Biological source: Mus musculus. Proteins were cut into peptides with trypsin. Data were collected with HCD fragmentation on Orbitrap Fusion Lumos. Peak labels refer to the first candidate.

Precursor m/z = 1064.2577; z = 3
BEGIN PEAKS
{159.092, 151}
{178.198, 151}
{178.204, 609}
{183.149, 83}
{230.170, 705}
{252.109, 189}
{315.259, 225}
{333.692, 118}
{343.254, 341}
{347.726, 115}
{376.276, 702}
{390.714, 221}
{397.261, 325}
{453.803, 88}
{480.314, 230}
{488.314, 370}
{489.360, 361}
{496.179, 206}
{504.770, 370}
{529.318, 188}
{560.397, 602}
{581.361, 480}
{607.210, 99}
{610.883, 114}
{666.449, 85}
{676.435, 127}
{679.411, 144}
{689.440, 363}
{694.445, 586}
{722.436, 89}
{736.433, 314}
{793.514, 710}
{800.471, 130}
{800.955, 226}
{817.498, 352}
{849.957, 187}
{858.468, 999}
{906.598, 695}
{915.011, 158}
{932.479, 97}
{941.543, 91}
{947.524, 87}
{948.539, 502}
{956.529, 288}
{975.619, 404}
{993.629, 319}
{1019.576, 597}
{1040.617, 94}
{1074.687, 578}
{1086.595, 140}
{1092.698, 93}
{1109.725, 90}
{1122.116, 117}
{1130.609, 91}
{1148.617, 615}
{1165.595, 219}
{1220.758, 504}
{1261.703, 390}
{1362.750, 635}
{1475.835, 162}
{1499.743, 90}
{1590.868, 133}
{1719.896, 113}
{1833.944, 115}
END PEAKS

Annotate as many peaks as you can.
230.170  intact tag
252.109  HN internal
315.259  a1
343.254  b1
347.726  b4 2+
376.276  y1
397.261  b5 2+
453.803  b6 2+
480.314  b2
488.314  b7-H2O 2+
489.360  y2
496.179  HNED internal
560.397  y3
581.361  b3
610.883  b9 2+
666.449  a4
676.435  b4-H2O
679.411  b10 2+
689.440  y4
694.445  b4
736.433  b11 2+
793.514  b5
800.471  y5-NH3
800.955  b12 2+
817.498  y5
849.957  b13-NH3 2+
858.468  b13 2+
906.598  b6
915.011  b14 2+
948.539  y6
956.529  b15-H2O 2+
975.619  b7-H2O
993.629  b7
1019.576  y7
1074.687  b8-H2O
1086.595  b17 2+
1092.698  b8
1122.116  b18 2+
1130.609  y8-H2O
1148.617  y8
1220.758  b9
1261.703  y9
1362.750  y10
1475.835  y11
1590.868  y12
1719.896  y13
1833.944  y14

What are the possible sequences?
(+229.16)-IHTIVISVQHNEDITLEAMQEALK(+229.16)
Certainty: almost certain
Other contenders: none close

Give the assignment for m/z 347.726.
The ion at m/z 347.726 is b4 2+, corresponding to the first 4 residues (IHTI), charge 2+.

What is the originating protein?
S-adenosylmethionine synthase isoform type-1 (Mat1a, Q91X83), residues 201 to 224.

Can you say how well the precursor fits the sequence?
The error is +1.2 ppm, given a calculated m/z of 1064.2564.